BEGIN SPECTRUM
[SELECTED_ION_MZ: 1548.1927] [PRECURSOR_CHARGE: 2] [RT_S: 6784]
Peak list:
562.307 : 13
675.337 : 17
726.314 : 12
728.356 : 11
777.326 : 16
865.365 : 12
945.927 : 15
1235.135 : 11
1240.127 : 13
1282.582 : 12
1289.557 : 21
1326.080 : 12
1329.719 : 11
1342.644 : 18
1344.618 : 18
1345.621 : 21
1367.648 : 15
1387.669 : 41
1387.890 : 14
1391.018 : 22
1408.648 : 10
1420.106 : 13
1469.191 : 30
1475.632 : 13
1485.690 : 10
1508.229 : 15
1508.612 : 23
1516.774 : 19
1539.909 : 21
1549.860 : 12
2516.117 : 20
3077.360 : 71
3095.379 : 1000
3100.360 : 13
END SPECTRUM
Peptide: TFSDEPLEAGM(ox)IVTDEPGYYEDGAFGIR (low)
Precursor neutral mass: 3094.371 Da
Fragment assignments: 1344.618 is y12, 2516.117 is y23, 1289.557 is b12-H2O, 1342.644 is b13-CH4SO, 3095.379 is parent, 1345.621 is y12 isotope

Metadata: Species sampled: Homo sapiens. Sample details: material: esophageal biopsy. Enzymatic digestion was performed using trypsin. Which instrument? timsTOF Pro 2.